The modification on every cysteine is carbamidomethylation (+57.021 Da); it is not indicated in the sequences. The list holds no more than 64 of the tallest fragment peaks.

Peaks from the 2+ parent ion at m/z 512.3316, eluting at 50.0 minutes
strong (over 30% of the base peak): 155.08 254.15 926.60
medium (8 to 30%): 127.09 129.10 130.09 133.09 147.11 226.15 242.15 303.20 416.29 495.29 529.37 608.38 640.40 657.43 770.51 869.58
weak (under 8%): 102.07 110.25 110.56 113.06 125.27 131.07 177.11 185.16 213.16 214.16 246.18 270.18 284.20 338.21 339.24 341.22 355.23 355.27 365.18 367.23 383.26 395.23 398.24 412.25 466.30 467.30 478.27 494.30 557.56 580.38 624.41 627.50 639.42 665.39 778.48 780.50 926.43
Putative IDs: {"PGVIQILGVK": "very strong"}
Calculated mass: 1022.6488 Da
Bonds covered: 9 of 9
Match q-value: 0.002
Measured neutral mass: 1022.649 Da
Residues the ladder does not order: none
Identified fragments: 127.09: a2; 129.10: y1-H2O; 130.09: y1-NH3; 147.11: y1; 155.08: b2; 185.16: internal-VI-CO; 213.16: internal-VI; 214.16: internal-IQ-CO; 226.15: a3; 242.15: internal-IQ; 246.18: y2; 254.15: b3; 270.18: internal-GVI; 284.20: internal-ILG; 303.20: y3; 339.24: a4; 341.22: internal-VIQ; 355.23: internal-IQI; 367.23: b4; 383.26: internal-ILGV; 398.24: internal-GVIQ; 412.25: internal-QILG; 416.29: y4; 467.30: a5; 478.27: b5-NH3; 495.29: b5; 529.37: y5; 580.38: a6; 608.38: b6; 640.40: y6-NH3; 657.43: y6; 770.51: y7; 778.48: b8; 869.58: y8; 926.60: y9

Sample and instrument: Digestion: trypsin. Source instrument: Q Exactive HF.